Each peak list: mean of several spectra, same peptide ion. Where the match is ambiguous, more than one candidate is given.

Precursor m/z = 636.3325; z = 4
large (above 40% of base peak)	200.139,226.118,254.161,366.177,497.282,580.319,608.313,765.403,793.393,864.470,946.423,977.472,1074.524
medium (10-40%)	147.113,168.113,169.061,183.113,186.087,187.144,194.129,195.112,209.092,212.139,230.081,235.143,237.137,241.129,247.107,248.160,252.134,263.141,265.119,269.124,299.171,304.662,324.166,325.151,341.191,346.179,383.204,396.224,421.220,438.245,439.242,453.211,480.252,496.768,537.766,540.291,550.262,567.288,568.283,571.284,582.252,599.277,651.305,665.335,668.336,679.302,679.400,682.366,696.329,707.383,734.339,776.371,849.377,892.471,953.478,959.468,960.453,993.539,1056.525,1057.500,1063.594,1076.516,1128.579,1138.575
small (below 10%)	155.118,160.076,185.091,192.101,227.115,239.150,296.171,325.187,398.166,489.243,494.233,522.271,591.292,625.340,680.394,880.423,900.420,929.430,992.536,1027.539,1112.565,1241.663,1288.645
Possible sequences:
1. AKGQPREPQVYTLPPSREEMTK | 90%
Calculated monoisotopic mass: 2541.3010 Da
Order not shown by the fragments: A1-K2, G3-P8, V10-Y11, T12-L13, R17-M20
Matched peaks: 147.113 = y1; 248.160 = y2; 793.393 = y6; 880.423 = y7; 977.472 = y8; 489.243 = y8++; 1074.524 = y9; 537.766 = y9++; 1288.645 = y11; 200.139 = b2; 864.470 = b8; 992.536 = b9; 496.768 = b9++; 959.468 = y8-H2O; 960.453 = y8-NH3; 1056.525 = y9-H2O; 1057.500 = y9-NH3; 183.113 = b2-NH3; 239.150 = b3-H2O; 325.187 = internal PQV; 341.191 = internal PSR; 383.204 = internal PRE; 438.245 = internal PPSR; 439.242 = internal GQPR; 480.252 = internal PREP; 567.288 = internal PPSRE; 599.277 = internal PSREE; 608.313 = internal PREPQ; 696.329 = internal PPSREE; 707.383 = internal PREPQV

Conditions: How were the ions fragmented? By HCD.